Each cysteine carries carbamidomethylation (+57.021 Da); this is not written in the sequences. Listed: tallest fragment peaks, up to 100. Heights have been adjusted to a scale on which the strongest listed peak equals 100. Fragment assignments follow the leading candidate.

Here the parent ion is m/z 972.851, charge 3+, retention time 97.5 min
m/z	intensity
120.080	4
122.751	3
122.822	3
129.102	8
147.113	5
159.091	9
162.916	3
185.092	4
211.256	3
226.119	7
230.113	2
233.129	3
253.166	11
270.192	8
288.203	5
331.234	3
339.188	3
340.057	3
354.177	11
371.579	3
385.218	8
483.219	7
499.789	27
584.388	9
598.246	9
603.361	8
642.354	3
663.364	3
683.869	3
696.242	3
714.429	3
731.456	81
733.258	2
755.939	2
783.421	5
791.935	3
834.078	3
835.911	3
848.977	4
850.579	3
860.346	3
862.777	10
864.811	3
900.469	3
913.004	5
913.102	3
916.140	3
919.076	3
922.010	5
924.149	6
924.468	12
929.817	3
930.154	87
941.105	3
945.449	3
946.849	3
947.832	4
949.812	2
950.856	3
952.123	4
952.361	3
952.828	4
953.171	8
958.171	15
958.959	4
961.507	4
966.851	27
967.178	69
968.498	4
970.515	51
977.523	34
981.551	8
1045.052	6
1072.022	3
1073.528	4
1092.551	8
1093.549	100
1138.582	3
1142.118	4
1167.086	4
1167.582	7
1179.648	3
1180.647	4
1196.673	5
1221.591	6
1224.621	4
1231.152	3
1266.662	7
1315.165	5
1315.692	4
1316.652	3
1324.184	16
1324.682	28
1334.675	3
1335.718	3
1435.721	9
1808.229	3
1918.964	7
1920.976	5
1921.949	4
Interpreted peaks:
147.11 → y1 +K
331.23 → y3 +LA
584.39 → y5 +PR
731.46 → y6 +F
977.52 → y8 +MD
1092.55 → y9 +D
1221.59 → y10 +E
1334.68 → y11 +I
1435.72 → y12 +T
1918.96 → y16
1231.15 → y21 2+
1266.66 → y22 2+ +A
1324.18 → y23 2+ +D
270.19 → b2 +IR
385.22 → b3 +D
642.35 → b6 +ASV
499.79 → b9 2+ +TVR
1196.67 → b11 +PT
791.94 → b14 2+ +WVT
913.00 → b16 2+ +IE
970.52 → b17 2+ +D
1093.55 → b19 2+ +MD
1167.09 → b20 2+ +F
129.10 → y1-H2O
714.43 → y6-NH3
1316.65 → y11-H2O
1315.17 → y23-H2O 2+
253.17 → b2-NH3
981.55 → b9-NH3
1179.65 → b11-NH3
783.42 → b14-NH3 2+
961.51 → b17-H2O 2+
966.85 → precursor-H2O 3+
967.18 → precursor-NH3 3+
120.08 → imm. F
159.09 → imm. W
1167.58 → b20 2+ M+1
1180.65 → b11-NH3 M+1
1324.68 → y23 2+ M+1
Possible sequences:
1. IRDASVTVRPTWVTIEDMDFPRLAK: 99%
Mods: none; Bonds covered: 15 of 24; Organism: Trichoplusia ni; Residues whose order the peaks leave open: I1-R2, S5-V6, T7-R9, P10-T11, W12-V13, M18-D19, P21-R22, L23-A24

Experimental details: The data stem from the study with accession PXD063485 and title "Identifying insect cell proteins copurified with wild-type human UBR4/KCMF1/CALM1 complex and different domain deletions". Sampled organism(s): Trichoplusia ni. Conditions of this sample: strain: High Five cells; material: purified recombinant human UBR4/KCMF1/CALM1 complex with copurified insect proteins; extract: HisTrap affinity and size-exclusion purification. Cleaved with trypsin. Spectra were acquired by HCD fragmentation; the instrument was Orbitrap Exploris 480.